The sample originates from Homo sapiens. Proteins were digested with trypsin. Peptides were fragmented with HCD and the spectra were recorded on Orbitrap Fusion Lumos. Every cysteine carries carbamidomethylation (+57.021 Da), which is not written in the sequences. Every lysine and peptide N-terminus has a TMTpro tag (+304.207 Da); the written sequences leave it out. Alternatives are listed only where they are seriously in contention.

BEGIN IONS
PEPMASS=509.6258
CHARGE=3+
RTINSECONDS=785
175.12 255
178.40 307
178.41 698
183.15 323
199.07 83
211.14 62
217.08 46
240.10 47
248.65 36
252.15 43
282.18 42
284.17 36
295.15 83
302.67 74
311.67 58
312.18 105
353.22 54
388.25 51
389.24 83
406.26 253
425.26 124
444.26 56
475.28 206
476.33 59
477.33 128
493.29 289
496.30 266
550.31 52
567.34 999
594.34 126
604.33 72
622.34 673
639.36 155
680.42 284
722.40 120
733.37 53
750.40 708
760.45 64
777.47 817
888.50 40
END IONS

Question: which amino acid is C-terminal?
R (arginine).

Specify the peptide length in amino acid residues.
Its length is 11 residues.

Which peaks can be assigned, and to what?
175.12 [y1 +R], 312.18 [y2 +H], 425.26 [y3 +L], 496.30 [y4 +A], 248.65 [y4²⁺], 567.34 [y5 +A], 284.17 [y5²⁺], 680.42 [y6 +I], 777.47 [y7 +P], 389.24 [y7²⁺], 406.26 [b1 +T], 493.29 [b2 +S], 622.34 [b3 +E], 750.40 [b4 +Q], 295.15 [y2-NH3], 550.31 [y5-NH3], 760.45 [y7-NH3], 888.50 [y8-NH3], 475.28 [b2-H2O], 604.33 [b3-H2O], 733.37 [b4-NH3], 594.34 [a3], 722.40 [a4], 183.15 [int(PI-CO)], 199.07 [int(SE-H2O)], 211.14 [int(PI)], 217.08 [int(SE)], 282.18 [int(PIA)], 353.22 [int(PIAA)]

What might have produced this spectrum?
TSEQPIAALHR (99%)

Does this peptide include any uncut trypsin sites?
No, none.

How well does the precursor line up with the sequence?
The calculated m/z comes out at 509.6252, for an error of +1.2 ppm.

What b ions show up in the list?
b1, b2, b3 and b4.